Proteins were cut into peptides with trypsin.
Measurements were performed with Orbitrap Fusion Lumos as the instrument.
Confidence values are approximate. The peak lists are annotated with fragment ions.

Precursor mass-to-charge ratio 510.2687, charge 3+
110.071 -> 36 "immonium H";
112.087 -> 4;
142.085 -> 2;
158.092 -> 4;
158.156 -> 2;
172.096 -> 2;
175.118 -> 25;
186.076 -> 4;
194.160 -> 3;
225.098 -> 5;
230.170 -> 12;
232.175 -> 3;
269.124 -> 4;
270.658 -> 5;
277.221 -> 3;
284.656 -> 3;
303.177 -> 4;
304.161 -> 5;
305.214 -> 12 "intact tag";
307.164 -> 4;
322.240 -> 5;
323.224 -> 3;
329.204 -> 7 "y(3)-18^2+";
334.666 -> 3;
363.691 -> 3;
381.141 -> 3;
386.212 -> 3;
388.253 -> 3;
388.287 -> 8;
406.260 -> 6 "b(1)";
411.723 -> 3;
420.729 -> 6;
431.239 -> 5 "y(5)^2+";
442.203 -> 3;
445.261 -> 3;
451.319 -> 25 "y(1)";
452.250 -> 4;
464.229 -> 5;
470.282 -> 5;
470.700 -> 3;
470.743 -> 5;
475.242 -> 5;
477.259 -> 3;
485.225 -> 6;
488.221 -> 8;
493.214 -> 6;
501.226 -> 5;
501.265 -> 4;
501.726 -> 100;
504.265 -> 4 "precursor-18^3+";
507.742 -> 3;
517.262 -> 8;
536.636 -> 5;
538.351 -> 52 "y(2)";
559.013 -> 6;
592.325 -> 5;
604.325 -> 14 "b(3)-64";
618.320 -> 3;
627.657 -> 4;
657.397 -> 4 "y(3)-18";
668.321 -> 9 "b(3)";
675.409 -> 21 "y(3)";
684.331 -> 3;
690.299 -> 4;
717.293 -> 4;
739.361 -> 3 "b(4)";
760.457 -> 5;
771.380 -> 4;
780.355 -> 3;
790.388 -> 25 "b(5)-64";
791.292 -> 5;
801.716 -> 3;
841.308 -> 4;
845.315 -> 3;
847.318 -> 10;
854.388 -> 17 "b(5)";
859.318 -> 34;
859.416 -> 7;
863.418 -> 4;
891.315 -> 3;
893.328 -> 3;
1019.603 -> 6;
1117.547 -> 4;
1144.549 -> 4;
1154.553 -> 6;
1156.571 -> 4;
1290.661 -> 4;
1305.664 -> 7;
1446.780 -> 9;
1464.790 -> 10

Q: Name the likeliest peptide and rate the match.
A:
#1 (tmtpro)-TM(ox)DADHSK(tmtpro): confident, 99%

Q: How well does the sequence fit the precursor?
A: The calculated value is m/z 510.2689, and the resulting error is -0.4 ppm.

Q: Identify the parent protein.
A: Mediator of RNA polymerase II transcription subunit 24 (Med24, Q99K74), residues 421 to 428.